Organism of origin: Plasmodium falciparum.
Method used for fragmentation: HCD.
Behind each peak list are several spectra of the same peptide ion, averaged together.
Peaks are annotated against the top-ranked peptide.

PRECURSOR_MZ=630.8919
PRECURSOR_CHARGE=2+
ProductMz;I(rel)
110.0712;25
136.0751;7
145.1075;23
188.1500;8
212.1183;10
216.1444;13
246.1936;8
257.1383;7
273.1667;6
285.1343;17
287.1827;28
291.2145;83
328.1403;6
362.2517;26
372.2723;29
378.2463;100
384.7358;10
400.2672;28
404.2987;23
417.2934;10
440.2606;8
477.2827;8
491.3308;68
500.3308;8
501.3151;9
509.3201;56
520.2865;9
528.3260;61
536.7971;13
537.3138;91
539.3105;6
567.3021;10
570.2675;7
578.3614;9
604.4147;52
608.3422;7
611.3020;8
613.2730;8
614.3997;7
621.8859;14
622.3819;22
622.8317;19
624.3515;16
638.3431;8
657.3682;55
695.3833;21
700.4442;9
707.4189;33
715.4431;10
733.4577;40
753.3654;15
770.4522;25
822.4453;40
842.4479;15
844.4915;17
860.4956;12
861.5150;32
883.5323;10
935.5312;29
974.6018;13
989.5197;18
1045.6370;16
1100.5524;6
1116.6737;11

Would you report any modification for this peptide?
Yes: an iTRAQ 4-plex tag on the N-terminus and an iTRAQ 4-plex tag on K9.

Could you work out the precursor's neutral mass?
From (m/z − 1.00728) × 2 we get 1259.769 Da.

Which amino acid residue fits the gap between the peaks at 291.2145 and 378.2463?
Taking the difference yields 87.0318, in agreement with serine (S), residue mass 87.0320.

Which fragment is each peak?
291.21 = y1; 378.25 = y2; 491.33 = y3; 604.41 = y4; 733.46 = y5; 861.52 = y6; 974.60 = y7; 1045.64 = y8; 216.14 = b1; 287.18 = b2; 400.27 = b3; 528.33 = b4; 657.37 = b5; 770.45 = b6; 883.53 = b7; 715.44 = y5-H2O; 844.49 = y6-NH3; 188.15 = a1; 372.27 = a3; 500.33 = a4; 621.89 = precursor-H2O++; 622.38 = precursor-NH3++; 145.11 = intact tag

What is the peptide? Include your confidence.
[iTRAQ4plex]-AALQELLSK[iTRAQ4plex]
ID confidence: near certain